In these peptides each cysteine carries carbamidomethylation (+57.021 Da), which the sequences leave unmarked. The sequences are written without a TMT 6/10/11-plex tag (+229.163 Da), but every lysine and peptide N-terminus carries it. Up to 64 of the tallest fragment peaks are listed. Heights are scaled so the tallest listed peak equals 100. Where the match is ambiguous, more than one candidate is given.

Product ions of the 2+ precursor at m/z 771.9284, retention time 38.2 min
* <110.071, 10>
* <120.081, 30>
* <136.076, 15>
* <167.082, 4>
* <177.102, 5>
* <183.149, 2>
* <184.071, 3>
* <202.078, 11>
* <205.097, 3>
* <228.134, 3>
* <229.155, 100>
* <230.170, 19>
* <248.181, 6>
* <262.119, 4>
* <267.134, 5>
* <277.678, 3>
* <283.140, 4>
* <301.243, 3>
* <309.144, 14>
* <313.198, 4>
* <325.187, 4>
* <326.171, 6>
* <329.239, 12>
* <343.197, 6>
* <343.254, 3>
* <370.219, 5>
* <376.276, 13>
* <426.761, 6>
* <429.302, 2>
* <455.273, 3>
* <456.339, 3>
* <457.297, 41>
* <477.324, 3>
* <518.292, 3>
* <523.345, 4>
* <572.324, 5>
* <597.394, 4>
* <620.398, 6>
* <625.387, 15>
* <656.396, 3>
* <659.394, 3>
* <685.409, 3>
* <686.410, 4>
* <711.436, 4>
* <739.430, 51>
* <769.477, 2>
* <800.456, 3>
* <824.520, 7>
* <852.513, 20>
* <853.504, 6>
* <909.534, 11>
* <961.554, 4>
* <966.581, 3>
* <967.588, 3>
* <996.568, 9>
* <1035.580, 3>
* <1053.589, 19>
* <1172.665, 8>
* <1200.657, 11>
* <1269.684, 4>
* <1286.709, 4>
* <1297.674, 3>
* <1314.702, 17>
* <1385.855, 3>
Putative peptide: VQPANIGSGFNPL
Reliability: firm, 99%
Formula: C67[13C]4H112N17[15N]O20; Monoisotopic mass: 1541.8405 Da; Matched intensity: 71%; Backbone bonds with an ion: 10 of 12; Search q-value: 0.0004; Neutral mass: 1541.842 Da; Specificity: one end was not made by the enzyme
Peak annotations: 229.155 y_2, 739.430 b_5, 457.297 b_2, 120.081 Imm-F, 852.513 b_6, 1053.589 b_9, 230.170 whole tag, 1314.702 b_11, 625.387 b_4, 329.239 b_1, 1200.657 b_10, 909.534 b_7, 996.568 b_8, 1172.665 a_10, 824.520 a_6, 343.197 y_3, 326.171 y_3-NH3, 177.102 internal-GF-CO, 711.436 a_5, 283.140 internal-PAN, 262.119 internal-FN, 325.187 y_3-H2O, 597.394 a_4, 1286.709 a_11, 301.243 a_1, 1297.674 b_11-NH3, 228.134 internal-NI, 205.097 internal-GF, 1035.580 b_9-H2O, 429.302 a_2

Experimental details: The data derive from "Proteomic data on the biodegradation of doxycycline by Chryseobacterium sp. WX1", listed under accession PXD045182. Material from Chryseobacterium sp. P567 was analysed. Proteins were cut into peptides with trypsin. Instrument = Orbitrap Exploris 480; fragmentation = HCD.